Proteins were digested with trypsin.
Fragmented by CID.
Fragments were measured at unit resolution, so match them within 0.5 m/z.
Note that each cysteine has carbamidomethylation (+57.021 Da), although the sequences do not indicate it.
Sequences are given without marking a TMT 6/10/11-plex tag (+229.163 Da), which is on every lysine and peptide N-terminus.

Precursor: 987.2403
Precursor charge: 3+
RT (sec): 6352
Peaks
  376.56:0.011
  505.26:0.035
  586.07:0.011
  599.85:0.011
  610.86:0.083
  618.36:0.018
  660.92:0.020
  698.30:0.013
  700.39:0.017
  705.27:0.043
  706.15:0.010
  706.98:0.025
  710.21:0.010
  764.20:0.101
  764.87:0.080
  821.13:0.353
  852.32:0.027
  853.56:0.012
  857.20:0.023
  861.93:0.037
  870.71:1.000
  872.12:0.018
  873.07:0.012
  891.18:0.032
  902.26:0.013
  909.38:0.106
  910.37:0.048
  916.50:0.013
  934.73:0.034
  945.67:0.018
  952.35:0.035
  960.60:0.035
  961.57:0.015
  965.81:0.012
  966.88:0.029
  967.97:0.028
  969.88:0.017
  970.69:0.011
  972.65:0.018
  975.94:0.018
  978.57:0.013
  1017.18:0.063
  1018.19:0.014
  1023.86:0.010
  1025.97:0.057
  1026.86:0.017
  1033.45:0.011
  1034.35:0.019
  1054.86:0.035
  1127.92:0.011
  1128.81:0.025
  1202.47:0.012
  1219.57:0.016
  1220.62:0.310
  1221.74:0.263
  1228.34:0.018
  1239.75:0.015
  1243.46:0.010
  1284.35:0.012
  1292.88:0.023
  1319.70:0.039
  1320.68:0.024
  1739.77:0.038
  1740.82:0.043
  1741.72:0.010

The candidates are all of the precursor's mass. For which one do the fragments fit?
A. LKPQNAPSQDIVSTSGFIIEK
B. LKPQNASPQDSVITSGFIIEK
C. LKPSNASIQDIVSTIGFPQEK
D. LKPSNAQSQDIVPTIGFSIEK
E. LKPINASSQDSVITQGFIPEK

D: LKPSNAQSQDIVPTIGFSIEK. Matched b and y ions: 9 for A, 10 for B, 9 for C, 24 for D and 7 for E.

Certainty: 0.99
Peak assignments: [(505.26, "y(2)+"), (610.86, "y(9)++"), (705.27, "y(4)+"), (706.15, "y(4)+ isotope"), (706.98, "b(9)++"), (764.20, "b(10)++"), (821.13, "b(11)++"), (852.32, "y(5)+"), (870.71, "b(12)++"), (909.38, "y(6)+"), (910.37, "y(6)+ isotope"), (960.60, "b(14)-H2O++"), (1017.18, "b(15)-H2O++"), (1025.97, "b(15)++"), (1220.62, "y(9)+"), (1221.74, "y(9)+ isotope"), (1292.88, "b(20)++"), (1319.70, "y(10)+"), (1320.68, "y(10)+ isotope"), (1739.77, "b(12)+"), (1740.82, "b(12)+ isotope")]